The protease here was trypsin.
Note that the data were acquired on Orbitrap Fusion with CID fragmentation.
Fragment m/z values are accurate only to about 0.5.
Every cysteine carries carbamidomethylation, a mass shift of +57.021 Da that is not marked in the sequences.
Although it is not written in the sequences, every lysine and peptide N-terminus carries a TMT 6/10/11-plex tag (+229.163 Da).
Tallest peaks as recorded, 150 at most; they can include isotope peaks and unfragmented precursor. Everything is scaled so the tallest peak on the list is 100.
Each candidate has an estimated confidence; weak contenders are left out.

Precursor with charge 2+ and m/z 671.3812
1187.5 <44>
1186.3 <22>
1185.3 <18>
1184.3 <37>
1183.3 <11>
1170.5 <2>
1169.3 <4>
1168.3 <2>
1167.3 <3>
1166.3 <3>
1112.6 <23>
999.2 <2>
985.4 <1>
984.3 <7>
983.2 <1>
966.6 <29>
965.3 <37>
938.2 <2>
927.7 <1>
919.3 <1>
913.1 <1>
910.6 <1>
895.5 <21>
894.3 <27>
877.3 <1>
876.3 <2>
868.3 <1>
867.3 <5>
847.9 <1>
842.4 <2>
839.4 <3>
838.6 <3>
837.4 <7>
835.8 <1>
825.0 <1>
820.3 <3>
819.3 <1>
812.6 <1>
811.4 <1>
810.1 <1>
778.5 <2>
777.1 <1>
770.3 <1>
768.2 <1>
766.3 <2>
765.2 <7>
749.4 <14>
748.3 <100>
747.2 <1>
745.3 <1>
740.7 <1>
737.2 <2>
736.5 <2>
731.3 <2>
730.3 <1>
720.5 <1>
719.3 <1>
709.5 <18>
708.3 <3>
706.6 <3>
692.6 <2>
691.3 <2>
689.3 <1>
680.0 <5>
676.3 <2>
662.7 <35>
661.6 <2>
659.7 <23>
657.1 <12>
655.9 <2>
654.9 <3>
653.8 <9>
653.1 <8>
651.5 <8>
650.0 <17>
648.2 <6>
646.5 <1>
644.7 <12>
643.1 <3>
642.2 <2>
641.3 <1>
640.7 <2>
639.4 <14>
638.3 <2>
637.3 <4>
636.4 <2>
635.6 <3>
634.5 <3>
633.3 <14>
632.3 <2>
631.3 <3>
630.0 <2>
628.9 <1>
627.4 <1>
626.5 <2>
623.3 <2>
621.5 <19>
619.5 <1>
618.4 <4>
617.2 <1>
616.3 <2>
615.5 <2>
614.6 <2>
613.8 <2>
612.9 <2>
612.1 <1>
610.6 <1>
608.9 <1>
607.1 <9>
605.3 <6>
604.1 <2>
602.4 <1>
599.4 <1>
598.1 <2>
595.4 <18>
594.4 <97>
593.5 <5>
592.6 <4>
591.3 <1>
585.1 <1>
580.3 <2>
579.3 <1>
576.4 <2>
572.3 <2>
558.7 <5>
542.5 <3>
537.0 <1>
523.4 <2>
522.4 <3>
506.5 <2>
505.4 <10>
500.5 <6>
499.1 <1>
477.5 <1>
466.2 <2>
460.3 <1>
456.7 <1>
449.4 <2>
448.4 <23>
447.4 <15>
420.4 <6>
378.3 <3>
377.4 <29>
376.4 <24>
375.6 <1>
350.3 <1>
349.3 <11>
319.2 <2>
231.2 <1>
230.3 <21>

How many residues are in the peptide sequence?
Its length is 8 residues.

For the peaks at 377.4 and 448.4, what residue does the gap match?
Taking the difference yields 71.0, in agreement with alanine (A), residue mass 71.0.

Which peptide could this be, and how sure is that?
FAGQDFAK [very high]

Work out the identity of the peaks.
y1 (376.4), y2 (447.4), y3 (594.4), y4 (709.5), y7 (965.3), b1 (377.4), b2 (448.4), b3 (505.4), b4 (633.3), b5 (748.3), b7 (966.6), y3-H2O (576.4), b4-H2O (615.5), a1 (349.3), a2 (420.4), precursor-H2O++ (662.7), b1 M+1 (378.3), b2 M+1 (449.4), b3 M+1 (506.5), y3 M+1 (595.4), b4 M+1 (634.5), b5 M+1 (749.4)